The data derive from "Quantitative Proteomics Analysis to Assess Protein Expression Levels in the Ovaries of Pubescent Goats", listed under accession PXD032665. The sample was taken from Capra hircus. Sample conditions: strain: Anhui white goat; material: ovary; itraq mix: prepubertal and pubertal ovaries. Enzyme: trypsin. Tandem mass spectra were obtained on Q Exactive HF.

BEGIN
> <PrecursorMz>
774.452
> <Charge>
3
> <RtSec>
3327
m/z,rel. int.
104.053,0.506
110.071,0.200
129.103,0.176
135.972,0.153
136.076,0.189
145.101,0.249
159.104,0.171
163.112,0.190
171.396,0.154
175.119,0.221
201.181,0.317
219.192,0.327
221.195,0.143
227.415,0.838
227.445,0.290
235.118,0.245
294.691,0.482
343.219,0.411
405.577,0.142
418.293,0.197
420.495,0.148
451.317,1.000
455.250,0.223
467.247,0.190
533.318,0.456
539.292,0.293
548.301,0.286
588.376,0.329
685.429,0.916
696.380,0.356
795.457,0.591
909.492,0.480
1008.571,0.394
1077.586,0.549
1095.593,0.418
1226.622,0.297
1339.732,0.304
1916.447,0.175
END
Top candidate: [iTRAQ8plex]-LDYVGGVSMLVVVPHK[iTRAQ8plex]
Est. probability: 99%
Not ruled out: n/a
Modifications: an iTRAQ 8-plex tag on the N-terminus and an iTRAQ 8-plex tag on K16; Elemental formula: C93[13C]14H177N25[15N]2O27S; Explained intensity: 64%; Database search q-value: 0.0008; Order not shown by the fragments: none
Matched peaks: y1 (451.32) | y2 (588.38) | y2++ (294.69) | y3 (685.43) | y3++ (343.22) | b1 (418.29) | b2 (533.32) | b3 (696.38) | b4 (795.46) | b6 (909.49) | b7 (1008.57) | b8 (1095.59) | b9 (1226.62) | b10 (1339.73) | b8-H2O (1077.59) | int(PH) (235.12) | immonium M (104.05) | immonium H (110.07) | immonium Y (136.08)